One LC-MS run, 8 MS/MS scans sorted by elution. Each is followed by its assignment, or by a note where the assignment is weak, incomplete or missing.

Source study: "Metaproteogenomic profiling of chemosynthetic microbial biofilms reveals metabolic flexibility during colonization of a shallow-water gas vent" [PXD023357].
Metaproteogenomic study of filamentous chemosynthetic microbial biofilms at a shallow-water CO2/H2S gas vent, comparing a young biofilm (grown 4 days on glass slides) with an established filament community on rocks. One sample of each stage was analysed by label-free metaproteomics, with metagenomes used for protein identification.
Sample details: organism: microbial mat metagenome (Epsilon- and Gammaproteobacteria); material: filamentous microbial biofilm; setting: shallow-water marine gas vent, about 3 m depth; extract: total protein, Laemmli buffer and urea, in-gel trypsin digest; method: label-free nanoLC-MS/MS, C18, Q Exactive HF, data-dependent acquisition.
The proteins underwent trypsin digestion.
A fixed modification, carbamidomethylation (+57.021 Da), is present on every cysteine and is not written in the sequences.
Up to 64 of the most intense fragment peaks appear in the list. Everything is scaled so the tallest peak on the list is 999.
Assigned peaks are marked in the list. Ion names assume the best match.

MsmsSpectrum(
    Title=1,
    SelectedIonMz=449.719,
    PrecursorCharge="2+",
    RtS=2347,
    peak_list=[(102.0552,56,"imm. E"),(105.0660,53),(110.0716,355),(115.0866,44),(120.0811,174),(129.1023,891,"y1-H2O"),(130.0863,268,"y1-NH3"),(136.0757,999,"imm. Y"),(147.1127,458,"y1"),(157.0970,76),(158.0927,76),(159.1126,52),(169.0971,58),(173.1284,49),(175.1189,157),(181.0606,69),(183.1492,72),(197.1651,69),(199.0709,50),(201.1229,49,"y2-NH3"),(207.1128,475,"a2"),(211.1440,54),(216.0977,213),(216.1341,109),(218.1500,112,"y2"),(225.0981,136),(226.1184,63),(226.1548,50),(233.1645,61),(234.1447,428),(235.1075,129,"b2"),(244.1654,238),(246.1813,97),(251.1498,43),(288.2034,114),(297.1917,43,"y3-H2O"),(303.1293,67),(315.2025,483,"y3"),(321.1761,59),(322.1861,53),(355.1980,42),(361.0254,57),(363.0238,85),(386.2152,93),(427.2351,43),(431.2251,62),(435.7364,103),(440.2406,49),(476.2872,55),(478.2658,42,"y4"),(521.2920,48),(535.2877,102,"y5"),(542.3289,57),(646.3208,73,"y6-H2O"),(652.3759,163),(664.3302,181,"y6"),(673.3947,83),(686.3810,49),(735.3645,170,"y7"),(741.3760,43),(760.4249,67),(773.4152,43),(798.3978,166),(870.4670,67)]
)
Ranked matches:
  YAEGYPAK (0.99)
Elemental formula: C42H59N9O13 | Cleavages seen: 7 of 7 | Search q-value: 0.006 | Measured neutral mass: 897.423 Da

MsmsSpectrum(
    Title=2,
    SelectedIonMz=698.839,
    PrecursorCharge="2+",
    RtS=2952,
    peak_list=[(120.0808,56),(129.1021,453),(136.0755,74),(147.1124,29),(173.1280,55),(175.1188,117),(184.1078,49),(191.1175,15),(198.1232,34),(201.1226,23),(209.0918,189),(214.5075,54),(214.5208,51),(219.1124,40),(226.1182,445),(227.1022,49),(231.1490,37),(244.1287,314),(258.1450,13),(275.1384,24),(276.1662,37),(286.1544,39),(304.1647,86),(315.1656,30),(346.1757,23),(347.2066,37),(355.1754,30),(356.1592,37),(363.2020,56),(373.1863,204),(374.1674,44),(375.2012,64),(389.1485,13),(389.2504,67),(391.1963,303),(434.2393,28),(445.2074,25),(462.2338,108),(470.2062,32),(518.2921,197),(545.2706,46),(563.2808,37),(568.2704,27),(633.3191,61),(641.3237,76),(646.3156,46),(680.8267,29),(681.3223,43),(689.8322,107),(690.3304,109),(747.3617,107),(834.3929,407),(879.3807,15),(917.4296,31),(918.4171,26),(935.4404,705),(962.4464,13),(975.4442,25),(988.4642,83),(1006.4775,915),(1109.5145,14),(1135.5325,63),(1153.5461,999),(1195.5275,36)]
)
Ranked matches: not identified
Measured neutral mass: 1395.663 Da

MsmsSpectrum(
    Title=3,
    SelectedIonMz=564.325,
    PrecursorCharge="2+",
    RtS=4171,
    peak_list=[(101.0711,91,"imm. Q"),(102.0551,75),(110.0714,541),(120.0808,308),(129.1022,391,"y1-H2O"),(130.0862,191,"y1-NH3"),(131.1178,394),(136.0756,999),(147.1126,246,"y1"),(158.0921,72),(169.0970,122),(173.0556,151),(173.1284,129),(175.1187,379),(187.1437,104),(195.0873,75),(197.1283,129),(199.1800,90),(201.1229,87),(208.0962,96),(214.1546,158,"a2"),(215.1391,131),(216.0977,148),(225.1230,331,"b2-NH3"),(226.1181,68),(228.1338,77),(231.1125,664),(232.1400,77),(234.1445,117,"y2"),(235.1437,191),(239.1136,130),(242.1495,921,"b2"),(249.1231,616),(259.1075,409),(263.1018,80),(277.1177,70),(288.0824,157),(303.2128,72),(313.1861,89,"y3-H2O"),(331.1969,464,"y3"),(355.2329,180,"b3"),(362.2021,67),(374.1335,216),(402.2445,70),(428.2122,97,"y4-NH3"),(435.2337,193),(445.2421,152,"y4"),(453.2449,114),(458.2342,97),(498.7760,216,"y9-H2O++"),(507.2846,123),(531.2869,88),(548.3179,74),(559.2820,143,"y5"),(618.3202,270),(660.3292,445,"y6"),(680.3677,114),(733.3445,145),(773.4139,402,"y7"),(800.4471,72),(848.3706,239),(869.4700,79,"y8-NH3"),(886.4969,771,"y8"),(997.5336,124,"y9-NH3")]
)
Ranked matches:
  IQLLTNNPSK (0.99)
Elemental formula: C49H86N14O16 | Cleavages seen: 8 of 9 | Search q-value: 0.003 | Measured neutral mass: 1126.635 Da

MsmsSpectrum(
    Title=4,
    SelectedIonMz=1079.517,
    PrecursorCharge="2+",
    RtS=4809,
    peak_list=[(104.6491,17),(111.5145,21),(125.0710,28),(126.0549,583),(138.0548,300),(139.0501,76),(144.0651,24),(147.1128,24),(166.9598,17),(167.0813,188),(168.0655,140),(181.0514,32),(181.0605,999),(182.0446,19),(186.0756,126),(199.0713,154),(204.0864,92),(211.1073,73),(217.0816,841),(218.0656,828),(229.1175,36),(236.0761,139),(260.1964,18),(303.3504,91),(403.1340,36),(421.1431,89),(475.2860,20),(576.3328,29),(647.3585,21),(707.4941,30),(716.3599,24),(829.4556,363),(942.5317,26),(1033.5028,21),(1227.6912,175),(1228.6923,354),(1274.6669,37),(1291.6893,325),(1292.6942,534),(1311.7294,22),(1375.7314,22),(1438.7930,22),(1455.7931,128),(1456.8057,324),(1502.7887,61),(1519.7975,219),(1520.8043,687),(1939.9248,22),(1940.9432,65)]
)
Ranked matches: none found
Measured neutral mass: 2157.019 Da

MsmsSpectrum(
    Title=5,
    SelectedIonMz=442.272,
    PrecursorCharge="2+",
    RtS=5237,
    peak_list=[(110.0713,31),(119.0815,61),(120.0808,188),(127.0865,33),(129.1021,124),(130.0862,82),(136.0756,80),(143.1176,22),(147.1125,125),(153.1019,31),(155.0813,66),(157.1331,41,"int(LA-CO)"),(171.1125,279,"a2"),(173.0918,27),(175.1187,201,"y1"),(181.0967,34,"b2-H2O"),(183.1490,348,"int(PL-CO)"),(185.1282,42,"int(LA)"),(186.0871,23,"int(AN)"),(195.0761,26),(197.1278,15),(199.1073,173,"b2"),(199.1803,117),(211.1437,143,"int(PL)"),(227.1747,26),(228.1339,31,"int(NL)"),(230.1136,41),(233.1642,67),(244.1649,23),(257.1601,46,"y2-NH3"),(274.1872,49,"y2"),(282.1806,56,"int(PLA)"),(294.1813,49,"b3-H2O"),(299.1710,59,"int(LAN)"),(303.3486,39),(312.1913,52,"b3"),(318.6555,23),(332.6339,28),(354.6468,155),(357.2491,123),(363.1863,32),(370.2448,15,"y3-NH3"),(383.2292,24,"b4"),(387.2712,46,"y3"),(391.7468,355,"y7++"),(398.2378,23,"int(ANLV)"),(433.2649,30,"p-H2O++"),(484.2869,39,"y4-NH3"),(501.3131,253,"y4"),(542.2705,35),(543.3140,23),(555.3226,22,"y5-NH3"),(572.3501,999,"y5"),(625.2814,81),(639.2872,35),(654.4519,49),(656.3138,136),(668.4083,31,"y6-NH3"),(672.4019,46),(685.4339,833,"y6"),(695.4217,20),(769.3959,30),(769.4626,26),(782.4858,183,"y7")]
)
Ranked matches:
  TPLANLVR (0.98)
Elemental formula: C39H70N12O11 | Cleavages seen: 7 of 7 | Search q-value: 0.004 | Measured neutral mass: 882.529 Da

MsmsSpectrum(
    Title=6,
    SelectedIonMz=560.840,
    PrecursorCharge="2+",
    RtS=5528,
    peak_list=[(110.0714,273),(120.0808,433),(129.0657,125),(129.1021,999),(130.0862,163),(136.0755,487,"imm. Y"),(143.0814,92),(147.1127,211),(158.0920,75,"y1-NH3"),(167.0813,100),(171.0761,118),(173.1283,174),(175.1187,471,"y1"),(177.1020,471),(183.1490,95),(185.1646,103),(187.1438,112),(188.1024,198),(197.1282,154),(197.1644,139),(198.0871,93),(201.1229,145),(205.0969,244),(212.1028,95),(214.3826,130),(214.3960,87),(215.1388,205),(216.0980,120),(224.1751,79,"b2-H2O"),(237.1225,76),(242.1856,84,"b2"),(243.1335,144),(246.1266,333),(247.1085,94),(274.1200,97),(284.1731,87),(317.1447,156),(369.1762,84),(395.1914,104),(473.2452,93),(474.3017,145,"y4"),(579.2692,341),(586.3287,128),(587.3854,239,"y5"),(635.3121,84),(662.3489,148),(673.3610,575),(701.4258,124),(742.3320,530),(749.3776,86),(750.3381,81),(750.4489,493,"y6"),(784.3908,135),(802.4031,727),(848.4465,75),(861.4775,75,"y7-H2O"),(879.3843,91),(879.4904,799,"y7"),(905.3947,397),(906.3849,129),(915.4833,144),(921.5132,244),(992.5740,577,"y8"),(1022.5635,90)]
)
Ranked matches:
  KLEYLVLSR (0.98)
Elemental formula: C52H89N13O14 | Cleavages seen: 6 of 8 | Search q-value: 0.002 | Measured neutral mass: 1119.665 Da

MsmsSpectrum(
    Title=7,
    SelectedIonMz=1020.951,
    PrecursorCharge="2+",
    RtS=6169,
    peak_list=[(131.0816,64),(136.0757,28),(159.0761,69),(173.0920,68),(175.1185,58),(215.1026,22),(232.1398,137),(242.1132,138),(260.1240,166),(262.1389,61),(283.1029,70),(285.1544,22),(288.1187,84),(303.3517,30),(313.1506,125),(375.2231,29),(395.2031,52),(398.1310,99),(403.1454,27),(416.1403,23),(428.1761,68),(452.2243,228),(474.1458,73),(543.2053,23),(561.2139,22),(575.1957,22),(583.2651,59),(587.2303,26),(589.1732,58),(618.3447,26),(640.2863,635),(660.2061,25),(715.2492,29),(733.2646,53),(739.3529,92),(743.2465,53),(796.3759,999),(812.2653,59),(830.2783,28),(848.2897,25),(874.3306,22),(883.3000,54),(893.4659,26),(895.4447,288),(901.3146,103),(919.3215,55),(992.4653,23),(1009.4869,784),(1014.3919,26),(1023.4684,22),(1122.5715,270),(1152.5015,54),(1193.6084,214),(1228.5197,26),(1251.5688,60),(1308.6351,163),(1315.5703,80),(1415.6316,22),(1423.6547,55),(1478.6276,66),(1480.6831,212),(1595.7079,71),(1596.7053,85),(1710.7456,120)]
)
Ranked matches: unknown
Measured neutral mass: 2039.887 Da

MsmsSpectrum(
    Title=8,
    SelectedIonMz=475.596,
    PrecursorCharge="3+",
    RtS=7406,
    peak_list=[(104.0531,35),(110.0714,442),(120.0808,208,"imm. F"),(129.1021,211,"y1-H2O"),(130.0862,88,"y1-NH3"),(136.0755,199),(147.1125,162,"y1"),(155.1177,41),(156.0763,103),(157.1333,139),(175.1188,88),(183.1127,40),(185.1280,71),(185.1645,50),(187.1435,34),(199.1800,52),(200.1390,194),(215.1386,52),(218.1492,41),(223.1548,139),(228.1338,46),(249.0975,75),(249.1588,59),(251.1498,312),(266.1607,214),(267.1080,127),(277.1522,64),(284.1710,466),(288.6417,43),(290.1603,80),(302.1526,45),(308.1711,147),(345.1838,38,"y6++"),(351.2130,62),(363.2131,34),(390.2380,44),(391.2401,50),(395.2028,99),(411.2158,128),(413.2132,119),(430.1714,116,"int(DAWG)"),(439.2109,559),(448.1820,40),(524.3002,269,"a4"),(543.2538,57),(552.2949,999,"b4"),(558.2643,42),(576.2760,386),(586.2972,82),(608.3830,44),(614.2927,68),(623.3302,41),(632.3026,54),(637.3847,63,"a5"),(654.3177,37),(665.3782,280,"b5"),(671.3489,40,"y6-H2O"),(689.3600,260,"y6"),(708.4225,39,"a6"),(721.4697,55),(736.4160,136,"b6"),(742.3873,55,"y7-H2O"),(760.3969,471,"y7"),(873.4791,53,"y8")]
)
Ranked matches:
  TFFRIADAWGLK (0.45)
  other (0.55)
Measured neutral mass: 1423.766 Da